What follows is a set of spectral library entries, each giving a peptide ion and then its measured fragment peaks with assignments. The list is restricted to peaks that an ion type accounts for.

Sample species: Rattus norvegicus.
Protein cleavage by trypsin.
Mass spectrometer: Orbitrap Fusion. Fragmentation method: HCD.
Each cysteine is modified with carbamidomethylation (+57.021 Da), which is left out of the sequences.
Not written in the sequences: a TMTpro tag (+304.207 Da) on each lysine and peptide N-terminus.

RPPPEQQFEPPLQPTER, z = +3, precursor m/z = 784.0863
120.081	142	immonium F
158.092	53	y1-NH3
175.119	305	y1
183.149	64	internal PL-CO
195.113	55	internal PP
211.144	53	internal PL
226.119	59	internal QP
227.103	53	internal PE
271.175	59	b2-NH3 2+
305.214	184	cleaved tag
339.202	102	internal PLQ
421.208	49	internal PPPE
436.255	216	internal PPLQ
441.261	147	b5 2+
461.316	146	b1
469.258	173	y8 2+
485.235	163	y4-NH3
502.262	289	y4
505.291	72	b6 2+
569.320	266	b7 2+
630.321	61	y5
642.855	148	b8 2+
707.375	282	b9 2+
743.405	61	y6
755.902	65	b10 2+
778.413	51	p-NH3 3+
840.456	149	y7
881.516	67	b5
896.945	52	y15 2+
919.500	49	y8-H2O
920.482	83	y8-NH3
937.510	999	y8
1048.541	62	y9-H2O
1066.552	61	y9
1213.619	95	y10
1385.749	88	a9
1413.744	116	b9
1889.939	95	y16
How sure: 99%

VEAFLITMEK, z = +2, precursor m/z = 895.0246
120.081	310	immonium F
187.144	87	internal IT-CO
197.129	70	internal IT-H2O
215.139	64	internal IT
305.214	503	cleaved tag
348.156	81	internal EAF
376.288	541	a1
404.283	751	b1
451.320	778	y1
505.330	71	a2
533.325	792	b2
562.349	55	y2-H2O
576.367	84	a3
580.362	223	y2
604.362	737	b3
711.403	231	y3
723.436	227	a4
751.431	999	b4
794.438	45	y4-H2O
812.451	443	y4
836.518	116	a5
864.515	683	b5
925.535	185	y5
977.600	266	b6
1038.619	112	y6
1060.635	152	b7-H2O
1078.647	48	b7
1185.683	49	y7
1338.720	46	b9
How sure: 99%